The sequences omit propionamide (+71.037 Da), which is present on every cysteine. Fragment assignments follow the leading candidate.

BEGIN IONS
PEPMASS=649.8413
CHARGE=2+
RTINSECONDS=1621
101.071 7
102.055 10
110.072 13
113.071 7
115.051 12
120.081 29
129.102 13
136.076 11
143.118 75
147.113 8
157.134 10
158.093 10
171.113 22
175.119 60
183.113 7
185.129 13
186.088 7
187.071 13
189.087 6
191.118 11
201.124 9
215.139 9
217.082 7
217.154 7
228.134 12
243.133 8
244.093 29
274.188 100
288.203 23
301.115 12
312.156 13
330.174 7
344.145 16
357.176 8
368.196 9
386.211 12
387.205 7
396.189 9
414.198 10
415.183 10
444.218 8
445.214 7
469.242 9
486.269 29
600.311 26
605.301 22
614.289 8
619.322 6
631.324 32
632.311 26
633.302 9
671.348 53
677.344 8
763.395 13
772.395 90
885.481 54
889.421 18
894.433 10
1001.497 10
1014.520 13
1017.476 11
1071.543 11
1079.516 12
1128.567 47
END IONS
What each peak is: y1 at 175.119; y2 at 274.188; y4 at 486.269; y5 at 600.311; y6 at 671.348; y7 at 772.395; y8 at 885.481; y9 at 1014.520; y10 at 1071.543; y11 at 1128.567; b2 at 171.113; b3 at 228.134; b5 at 414.198; y1-NH3 at 158.093; y4-NH3 at 469.242; b5-H2O at 396.189; a2 at 143.118; int. GG at 115.051; int. AN at 186.088; int. GE at 187.071; int. LT at 215.139; int. EL at 243.133; int. GGE at 244.093; int. PDV at 312.156; int. IGGE at 357.176; immonium E at 102.055
Peptide: GIGGELTANPDVR
Posterior probability: 99%
Lower-ranked matches: none
Modifications: none | Molecular formula: C54H91N17O20 | Mass error: +4.2 ppm | Bond coverage: 10 of 12 | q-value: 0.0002 | Measured neutral mass: 1297.668 Da

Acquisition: The sample was digested using trypsin. Note that the instrument was Q Exactive.